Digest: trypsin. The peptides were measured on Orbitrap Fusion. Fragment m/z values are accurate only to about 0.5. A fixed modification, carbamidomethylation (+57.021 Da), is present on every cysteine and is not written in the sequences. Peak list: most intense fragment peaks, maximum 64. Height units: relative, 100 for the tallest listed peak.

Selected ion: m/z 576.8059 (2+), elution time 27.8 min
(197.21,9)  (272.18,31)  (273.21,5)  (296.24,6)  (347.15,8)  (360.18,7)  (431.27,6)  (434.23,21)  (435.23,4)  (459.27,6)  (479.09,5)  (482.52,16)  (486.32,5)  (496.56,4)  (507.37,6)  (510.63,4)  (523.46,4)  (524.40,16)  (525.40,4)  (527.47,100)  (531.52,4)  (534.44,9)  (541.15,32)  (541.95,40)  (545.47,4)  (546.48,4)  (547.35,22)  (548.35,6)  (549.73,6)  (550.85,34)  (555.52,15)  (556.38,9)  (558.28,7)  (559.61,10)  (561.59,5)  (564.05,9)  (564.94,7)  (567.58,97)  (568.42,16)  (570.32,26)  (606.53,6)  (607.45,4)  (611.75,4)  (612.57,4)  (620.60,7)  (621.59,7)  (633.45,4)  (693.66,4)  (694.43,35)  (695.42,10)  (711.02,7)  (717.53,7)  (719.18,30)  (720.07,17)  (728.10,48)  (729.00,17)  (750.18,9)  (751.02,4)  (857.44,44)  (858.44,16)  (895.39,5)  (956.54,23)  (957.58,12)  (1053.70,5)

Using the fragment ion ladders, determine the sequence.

The precursor at m/z 576.8059 with charge 2+ has a neutral mass of 1151.597 Da.

Starting from water plus a proton (19.018), the y series reads from the C-terminus:
y? 347.15: +328.13 = a gap, not read here
y? 434.23: +87.08 = S
y? 547.35: +113.12 = L/I
y? 694.43: +147.08 = F
y? 857.44: +163.01 = Y
y? 956.54: +99.10 = V
y? 1053.70: +97.16 = P
What is left from the last y ion to MH+: 98.90 = V

b ladder as read from the N-terminus, with a proton (1.007) as the base:
b2 197.21: +196.20 = maybe P + V; order not shown
b3 296.24: +99.03 = V
b4 459.27: +163.03 = Y

Reading, N- to C-terminus: VPVYFLS<328.13> (unresolved stretches are given as masses). Mass does not tell L from I, so L stands for either.

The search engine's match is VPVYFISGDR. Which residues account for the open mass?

328.13 Da is GDR, whose residues add up to 328.150.
Total: 1151.598 Da calculated, 1151.597 Da from the precursor.

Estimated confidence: near certain, 99%
Peak identities:
| m/z | ion |
|---|---|
| 197.21 | b2+ |
| 272.18 | y2-H2O+ |
| 296.24 | b3+ |
| 347.15 | y3+ |
| 431.27 | a4+ |
| 434.23 | y4+ |
| 435.23 | y4+ iso1 |
| 459.27 | b4+ |
| 527.47 | y9++ |
| 547.35 | y5+ |
| 548.35 | y5+ iso1 |
| 567.58 | parent-H2O++ |
| 694.43 | y6+ |
| 695.42 | y6+ iso1 |
| 857.44 | y7+ |
| 858.44 | y7+ iso1 |
| 956.54 | y8+ |
| 957.58 | y8+ iso1 |
| 1053.70 | y9+ |